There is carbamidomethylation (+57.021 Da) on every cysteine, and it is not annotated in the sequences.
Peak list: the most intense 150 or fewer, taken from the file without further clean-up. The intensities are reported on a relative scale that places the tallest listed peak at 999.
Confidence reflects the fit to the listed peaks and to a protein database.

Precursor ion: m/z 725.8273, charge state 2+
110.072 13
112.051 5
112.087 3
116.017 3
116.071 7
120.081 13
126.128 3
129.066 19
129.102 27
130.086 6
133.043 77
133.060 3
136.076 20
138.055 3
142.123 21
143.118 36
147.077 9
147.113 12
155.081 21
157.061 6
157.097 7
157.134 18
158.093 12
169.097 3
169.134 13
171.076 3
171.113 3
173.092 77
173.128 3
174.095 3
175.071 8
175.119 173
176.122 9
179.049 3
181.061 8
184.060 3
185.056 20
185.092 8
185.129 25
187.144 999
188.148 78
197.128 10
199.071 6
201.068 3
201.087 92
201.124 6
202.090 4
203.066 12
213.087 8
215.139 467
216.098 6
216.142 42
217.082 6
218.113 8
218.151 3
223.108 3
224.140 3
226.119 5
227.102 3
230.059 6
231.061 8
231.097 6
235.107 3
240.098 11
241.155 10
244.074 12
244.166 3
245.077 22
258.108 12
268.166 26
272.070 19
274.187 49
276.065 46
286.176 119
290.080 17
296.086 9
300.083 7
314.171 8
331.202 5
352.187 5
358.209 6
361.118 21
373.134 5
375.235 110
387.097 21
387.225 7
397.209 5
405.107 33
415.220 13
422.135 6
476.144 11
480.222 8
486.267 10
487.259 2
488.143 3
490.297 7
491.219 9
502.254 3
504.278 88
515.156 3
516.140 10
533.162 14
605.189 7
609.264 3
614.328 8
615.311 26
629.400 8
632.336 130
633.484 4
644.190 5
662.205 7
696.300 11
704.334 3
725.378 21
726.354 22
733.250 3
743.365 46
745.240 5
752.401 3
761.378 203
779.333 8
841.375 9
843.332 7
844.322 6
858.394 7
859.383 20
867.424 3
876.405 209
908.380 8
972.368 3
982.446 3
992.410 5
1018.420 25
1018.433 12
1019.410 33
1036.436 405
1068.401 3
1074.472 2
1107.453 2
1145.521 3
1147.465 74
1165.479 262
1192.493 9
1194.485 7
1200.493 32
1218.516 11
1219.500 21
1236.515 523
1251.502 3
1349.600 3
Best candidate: TLAECDEQETVR
Est. probability: 0.99
Lower-ranked matches: -
Chemical formula: C57H95N17O25S
Bond coverage: 11 of 11
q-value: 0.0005
Observed mass: 1449.640 Da
Annotated peaks: [(175.119, "y(1)+"), (274.187, "y(2)+"), (375.235, "y(3)+"), (504.278, "y(4)+"), (632.336, "y(5)+"), (761.378, "y(6)+"), (876.405, "y(7)+"), (1036.436, "y(8)+"), (1165.479, "y(9)+"), (1236.515, "y(10)+"), (1349.600, "y(11)+"), (215.139, "b(2)+"), (286.176, "b(3)+"), (415.220, "b(4)+"), (158.093, "y(1)-NH3+"), (358.209, "y(3)-NH3+"), (486.267, "y(4)-H2O+"), (614.328, "y(5)-H2O+"), (615.311, "y(5)-NH3+"), (743.365, "y(6)-H2O+"), (858.394, "y(7)-H2O+"), (859.383, "y(7)-NH3+"), (1018.420, "y(8)-H2O+"), (1019.410, "y(8)-NH3+"), (1147.465, "y(9)-H2O+"), (1218.516, "y(10)-H2O+"), (1219.500, "y(10)-NH3+"), (197.128, "b(2)-H2O+"), (268.166, "b(3)-H2O+"), (397.209, "b(4)-H2O+"), (187.144, "a(2)+"), (387.225, "a(4)+"), (157.134, "int. LA-CO"), (173.092, "int. AE-CO"), (173.128, "int. TV-CO"), (185.129, "int. LA"), (201.087, "int. AE"), (201.124, "int. TV"), (213.087, "int. ET-H2O"), (217.082, "int. DE-CO"), (231.097, "int. ET"), (240.098, "int. EQ-H2O"), (245.077, "int. DE"), (258.108, "int. EQ"), (272.070, "int. EC-H2O"), (276.065, "int. CD"), (290.080, "int. EC"), (314.171, "int. LAE"), (361.118, "int. AEC"), (373.134, "int. DEQ"), (387.097, "int. ECD-H2O"), (405.107, "int. ECD"), (476.144, "int. AECD"), (533.162, "int. CDEQ"), (112.087, "R-NH3 immonium"), (133.043, "C(cam) immonium"), (174.095, "int. AE-CO M+1"), (176.122, "y(1)+ M+1"), (188.148, "a(2)+ M+1"), (202.090, "int. AE M+1"), (216.142, "b(2)+ M+1")]

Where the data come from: The study's record names Spodoptera frugiperda and Trichoplusia ni. Conditions of this sample: strain: Sf21; material: cells; extract: tryptic peptides, high pH reversed-phase prefractionated; method: MaxQuant Andromeda peak list, HCD FTMS. The proteins had been digested by trypsin. Charge deconvolution was applied to those fragments whose charge was readable.